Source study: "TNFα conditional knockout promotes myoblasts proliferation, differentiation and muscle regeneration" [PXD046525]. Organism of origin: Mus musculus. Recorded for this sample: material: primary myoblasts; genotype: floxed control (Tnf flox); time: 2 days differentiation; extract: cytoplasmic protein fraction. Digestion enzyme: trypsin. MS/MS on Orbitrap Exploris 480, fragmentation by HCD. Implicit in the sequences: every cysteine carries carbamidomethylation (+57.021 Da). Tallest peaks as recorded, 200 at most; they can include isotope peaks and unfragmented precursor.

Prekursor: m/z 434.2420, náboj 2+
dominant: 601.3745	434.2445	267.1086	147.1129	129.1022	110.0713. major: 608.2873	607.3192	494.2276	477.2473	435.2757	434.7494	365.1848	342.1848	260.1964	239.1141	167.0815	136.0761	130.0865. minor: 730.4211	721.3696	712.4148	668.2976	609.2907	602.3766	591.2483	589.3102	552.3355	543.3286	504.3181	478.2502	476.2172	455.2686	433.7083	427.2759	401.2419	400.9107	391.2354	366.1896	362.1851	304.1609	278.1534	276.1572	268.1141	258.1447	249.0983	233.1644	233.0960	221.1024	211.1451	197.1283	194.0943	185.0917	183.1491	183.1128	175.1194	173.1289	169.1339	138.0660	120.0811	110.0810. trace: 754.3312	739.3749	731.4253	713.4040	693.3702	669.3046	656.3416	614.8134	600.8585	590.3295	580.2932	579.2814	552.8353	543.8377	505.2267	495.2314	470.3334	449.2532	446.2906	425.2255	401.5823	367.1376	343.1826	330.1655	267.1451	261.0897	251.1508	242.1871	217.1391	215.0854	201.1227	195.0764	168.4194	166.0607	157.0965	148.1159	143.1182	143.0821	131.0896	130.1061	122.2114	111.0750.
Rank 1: HEPIMLK
Match probability: 99%
Alternative assignments: n/a
Mods: none; Chemical formula: C39H66N10O10S; Calculated mass: 866.4684 Da; Precursor error: +1.2 ppm; Intensity explained: 64%; Backbone bonds with an ion: 6 of 6; Protein match: Eukaryotic translation initiation factor 3 subunit A (Eif3a, P23116); Location: 47-53; Protein's organism: Mus musculus; Neutral mass: 866.469 Da; Residues whose order the peaks leave open: none
What each peak is: 110.0713 = imm(H), 111.0750 = imm(H) isotope, 129.1022 = y1-H2O, 130.0865 = y1-NH3, 130.1061 = y1-H2O isotope, 131.0896 = y1-NH3 isotope, 147.1129 = y1, 148.1159 = y1 isotope, 183.1491 = internal-PI-CO, 211.1451 = internal-PI, 239.1141 = a2, 242.1871 = y2-H2O, 249.0983 = b2-H2O, 260.1964 = y2, 267.1086 = b2, 268.1141 = b2 isotope, 342.1848 = internal-PIM, 391.2354 = y3, 434.2445 = precursor++, 434.7494 = precursor++ isotope, 449.2532 = a4, 455.2686 = internal-PIML, 477.2473 = b4, 478.2502 = b4 isotope, 504.3181 = y4, 580.2932 = a5, 601.3745 = y5, 602.3766 = y5 isotope, 608.2873 = b5, 609.2907 = b5 isotope, 693.3702 = a6, 712.4148 = y6-H2O, 721.3696 = b6, 730.4211 = y6, 731.4253 = y6 isotope